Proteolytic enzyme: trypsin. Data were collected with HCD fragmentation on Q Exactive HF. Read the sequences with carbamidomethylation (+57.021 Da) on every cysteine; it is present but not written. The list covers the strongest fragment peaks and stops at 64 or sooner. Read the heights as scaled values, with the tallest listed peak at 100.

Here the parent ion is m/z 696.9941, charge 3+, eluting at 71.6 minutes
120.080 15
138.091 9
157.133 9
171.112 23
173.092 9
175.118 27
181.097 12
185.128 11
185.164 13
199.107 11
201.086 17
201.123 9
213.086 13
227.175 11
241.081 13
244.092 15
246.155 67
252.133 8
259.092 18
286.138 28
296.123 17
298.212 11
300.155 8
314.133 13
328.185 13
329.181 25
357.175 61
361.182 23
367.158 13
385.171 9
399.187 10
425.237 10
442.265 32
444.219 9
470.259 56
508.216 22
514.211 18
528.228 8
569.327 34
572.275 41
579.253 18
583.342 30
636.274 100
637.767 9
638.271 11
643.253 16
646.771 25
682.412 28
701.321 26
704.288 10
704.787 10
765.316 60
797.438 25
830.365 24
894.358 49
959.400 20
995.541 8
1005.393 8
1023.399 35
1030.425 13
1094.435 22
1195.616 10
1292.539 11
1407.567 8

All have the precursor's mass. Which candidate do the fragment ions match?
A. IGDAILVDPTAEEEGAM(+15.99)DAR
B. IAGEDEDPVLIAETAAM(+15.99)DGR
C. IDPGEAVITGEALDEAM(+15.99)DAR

Candidate A. The b and y ions that match come to 24 for A, 3 for B and 6 for C.

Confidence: 0.99
Fragment assignments:
y6	636.274
y2	246.155
b4	357.175
y7	765.316
b5	470.259
y8	894.358
y6-CH4SO	572.275
y9	1023.399
a5	442.265
b6	583.342
b3	286.138
b7	682.412
y1	175.118
y7-CH4SO	701.321
a4	329.181
b8	797.438
y12++	646.771
y8-CH4SO	830.365
y3	361.182
b2	171.112
y10	1094.435
y4	508.216
y9-CH4SO	959.400
internal EE	259.092
y5	579.253
internal DPT-H2O	296.123
internal AE	201.086
internal GDA	244.092
internal LVD	328.185
internal DPT	314.133
internal DP	213.086
internal EE-H2O	241.081
y3++	181.097
y12	1292.539
internal IL	227.175
internal AIL	298.212
internal PT	199.107
internal AI	185.128
y12-H2O++ M+1	638.271
b12	1195.616
y13++ M+1	704.787
internal PTAE	399.187
y13++	704.288
internal LVDP	425.237
internal TA	173.092
internal DPTA	385.171
y4-CH4SO	444.219
internal AI-CO	157.133
y12-H2O++	637.767
y9-H2O	1005.393
internal PTAEE	528.228
internal DAI	300.155
b10	995.541
y13	1407.567